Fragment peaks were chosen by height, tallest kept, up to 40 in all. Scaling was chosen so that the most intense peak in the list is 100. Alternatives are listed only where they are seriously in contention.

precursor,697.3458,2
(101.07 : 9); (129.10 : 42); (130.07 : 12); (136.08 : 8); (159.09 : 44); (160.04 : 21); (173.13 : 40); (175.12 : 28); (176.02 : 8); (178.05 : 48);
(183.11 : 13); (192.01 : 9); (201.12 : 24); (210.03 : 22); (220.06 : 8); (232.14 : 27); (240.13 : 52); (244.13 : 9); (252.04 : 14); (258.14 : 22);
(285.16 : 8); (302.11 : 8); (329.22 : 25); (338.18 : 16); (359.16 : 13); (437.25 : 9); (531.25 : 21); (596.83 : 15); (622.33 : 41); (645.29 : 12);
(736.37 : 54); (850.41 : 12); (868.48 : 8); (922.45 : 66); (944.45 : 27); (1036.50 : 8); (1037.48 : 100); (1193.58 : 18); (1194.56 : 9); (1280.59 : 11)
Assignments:
  175.12 y1
  338.18 y2
  437.25 y3
  622.33 y5
  736.37 y6
  922.45 y7
  1037.48 y8
  1193.58 y10
  1280.59 y11
  201.12 b2
  258.14 b3
  183.11 b2-18
  240.13 b3-18
  173.13 a2
  244.13 int. SGV
  302.11 int. DW
  359.16 int. SGVD
  101.07 imm(Q)
  136.08 imm(Y)
  159.09 imm(W)
Candidate peptides:
- LSGVDWNGQVYR: 0.99
Mass error: -1.1 ppm | Bonds covered: 10 of 11 | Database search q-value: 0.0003 | Measured neutral mass: 1392.677 Da | Residues the ladder does not order: G8-Q9

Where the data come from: Digestion protease: trypsin. The instrument in this experiment was Orbitrap Fusion. Fragments with a clear isotope pattern were recalculated as singly charged ions.